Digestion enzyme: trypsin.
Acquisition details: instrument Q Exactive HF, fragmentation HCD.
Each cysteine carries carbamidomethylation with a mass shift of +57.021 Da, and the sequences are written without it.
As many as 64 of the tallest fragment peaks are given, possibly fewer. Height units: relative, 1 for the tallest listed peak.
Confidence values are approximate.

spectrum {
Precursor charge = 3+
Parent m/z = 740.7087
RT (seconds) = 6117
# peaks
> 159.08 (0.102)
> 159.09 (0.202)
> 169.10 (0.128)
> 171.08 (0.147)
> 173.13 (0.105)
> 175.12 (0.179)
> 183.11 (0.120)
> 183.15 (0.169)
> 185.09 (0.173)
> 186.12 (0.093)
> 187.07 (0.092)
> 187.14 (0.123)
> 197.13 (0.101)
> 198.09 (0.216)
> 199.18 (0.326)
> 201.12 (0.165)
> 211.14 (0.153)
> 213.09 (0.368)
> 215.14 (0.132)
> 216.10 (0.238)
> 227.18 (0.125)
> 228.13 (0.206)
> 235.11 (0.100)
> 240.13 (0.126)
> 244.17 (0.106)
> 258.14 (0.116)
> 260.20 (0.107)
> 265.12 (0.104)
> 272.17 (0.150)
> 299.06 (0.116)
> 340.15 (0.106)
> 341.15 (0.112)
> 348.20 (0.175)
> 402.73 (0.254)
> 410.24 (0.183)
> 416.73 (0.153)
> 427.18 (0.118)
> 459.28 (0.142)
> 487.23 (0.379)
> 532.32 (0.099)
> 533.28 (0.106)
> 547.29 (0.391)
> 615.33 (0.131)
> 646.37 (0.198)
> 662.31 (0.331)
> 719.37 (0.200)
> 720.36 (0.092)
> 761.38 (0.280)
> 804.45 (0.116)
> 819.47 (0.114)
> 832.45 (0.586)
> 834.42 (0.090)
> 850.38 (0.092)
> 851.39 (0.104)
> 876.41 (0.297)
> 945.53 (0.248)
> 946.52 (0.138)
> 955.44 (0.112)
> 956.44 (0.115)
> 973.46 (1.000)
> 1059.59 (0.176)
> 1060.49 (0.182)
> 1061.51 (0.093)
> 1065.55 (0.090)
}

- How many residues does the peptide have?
  Residue count: 20.

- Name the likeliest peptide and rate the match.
  IPIHANWINTSPDVDGNTQK [firm]

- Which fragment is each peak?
  547.29 [y5], 662.31 [y6], 761.38 [y7], 876.41 [y8], 973.46 [y9], 487.23 [y9²⁺], 1060.49 [y10], 211.14 [b2], 532.32 [b5], 646.37 [b6], 832.45 [b7], 416.73 [b7²⁺], 945.53 [b8], 258.14 [y2-NH3], 956.44 [y9-NH3], 183.15 [a2], 185.09 [SP internal], 198.09 [NT-H2O internal], 213.09 [PD internal], 216.10 [NT internal], 228.13 [IN internal], 427.18 [PDVD internal], 533.28 [PIHAN internal], 719.37 [PIHANW internal], 159.09 [Imm-W]